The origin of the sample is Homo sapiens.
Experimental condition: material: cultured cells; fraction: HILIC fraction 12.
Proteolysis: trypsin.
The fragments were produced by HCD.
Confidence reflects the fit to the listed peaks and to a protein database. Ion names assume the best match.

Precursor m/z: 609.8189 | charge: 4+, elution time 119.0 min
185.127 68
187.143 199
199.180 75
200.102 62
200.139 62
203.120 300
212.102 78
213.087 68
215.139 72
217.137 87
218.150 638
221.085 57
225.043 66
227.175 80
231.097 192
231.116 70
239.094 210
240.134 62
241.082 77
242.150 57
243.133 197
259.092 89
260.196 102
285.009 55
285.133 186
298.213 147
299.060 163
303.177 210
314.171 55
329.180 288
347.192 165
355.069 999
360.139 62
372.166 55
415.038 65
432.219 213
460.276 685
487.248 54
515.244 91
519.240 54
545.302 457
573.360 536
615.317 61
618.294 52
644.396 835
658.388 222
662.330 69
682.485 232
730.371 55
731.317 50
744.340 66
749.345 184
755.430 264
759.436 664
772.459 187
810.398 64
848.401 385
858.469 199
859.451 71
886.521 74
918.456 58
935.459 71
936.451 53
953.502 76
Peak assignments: 218.150 is y2 +AK, 347.192 is y3 +E, 460.276 is y4 +L, 573.360 is y5 +I, 644.396 is y6 +A, 772.459 is y7 +Q, 231.116 is b2 +VM, 515.244 is b4 +FH, 749.345 is b6 +SF, 848.401 is b7 +V, 200.139 is y2-H2O, 329.180 is y3-H2O, 755.430 is y7-NH3, 203.120 is a2, 487.248 is a4, 185.127 is int AI, 199.180 is int IL-CO, 200.102 is int QA, 213.087 is int TE-H2O, 215.139 is int EL-CO, 227.175 is int IL, 231.097 is int TE, 241.082 is int EE-H2O, 242.150 is int LQ, 243.133 is int EL, 259.092 is int EE, 285.133 is int FH, 298.213 is int AIL, 314.171 is int LEA, 360.139 is int TEE, 372.166 is int FHS
Best hit: VMFHSFVSKTEEELQAILEAK
Assignment confidence: 0.99
Could also be: none in contention
Formula: C110H174N26O34S | Calculated mass: 2435.2406 Da | Error: +2.4 ppm | Matched intensity: 55% | Bond coverage: 10 of 20 | Source protein: Suppressor of SWI4 1 homolog (PPAN, Q9NQ55) | Organism: Homo sapiens | Order not fixed by the main ion series: V1-M2, F3-H4, S5-F6, S8-L14, A20-K21